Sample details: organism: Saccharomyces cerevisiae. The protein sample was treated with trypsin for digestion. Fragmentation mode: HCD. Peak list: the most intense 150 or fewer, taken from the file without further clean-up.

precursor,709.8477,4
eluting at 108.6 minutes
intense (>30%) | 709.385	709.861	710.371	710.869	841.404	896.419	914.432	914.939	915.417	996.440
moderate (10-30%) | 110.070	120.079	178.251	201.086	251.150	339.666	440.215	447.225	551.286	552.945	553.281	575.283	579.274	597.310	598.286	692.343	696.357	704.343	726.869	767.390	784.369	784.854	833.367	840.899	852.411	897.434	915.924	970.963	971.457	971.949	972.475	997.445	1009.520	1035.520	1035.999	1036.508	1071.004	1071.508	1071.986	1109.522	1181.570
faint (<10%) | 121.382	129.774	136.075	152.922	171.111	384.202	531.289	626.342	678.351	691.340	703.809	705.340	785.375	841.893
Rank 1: HLNMTVAELFLDIHAIYEEQQGSR and a sodium ion in place of a proton (+21.982 Da), position not fixed by the fragments
Posterior probability: 0.90
Neutral mass: 2835.362 Da
Ion assignments:
y15 2+ 914.432
y15 2+ iso1 914.939
b8 896.419
y14 2+ iso1 841.404
y8 996.440
y6 704.343
y13 2+ 784.369
y14 2+ 840.899
b9 1009.520
b7 767.390
Imm-F 120.079
y7 833.367
y18 2+ iso1 1071.508
b6 696.357
y18 2+ 1071.004
y8 iso1 997.445
b2 251.150
Imm-H 110.070
b5-H2O 579.274
y16 2+ iso1 971.457
y16 2+ 970.963
y9 1109.522
b14 3+ iso1 553.281
y4 447.225
b14 3+ 552.945
b6-H2O 2+ 339.666
internal AE 201.086
y16 2+ iso2 971.949
y5 575.283
b6-H2O 678.351
y6 iso1 705.340
b7 2+ 384.202
Imm-Y 136.075
b11-H2O 2+ 626.342
internal VA 171.111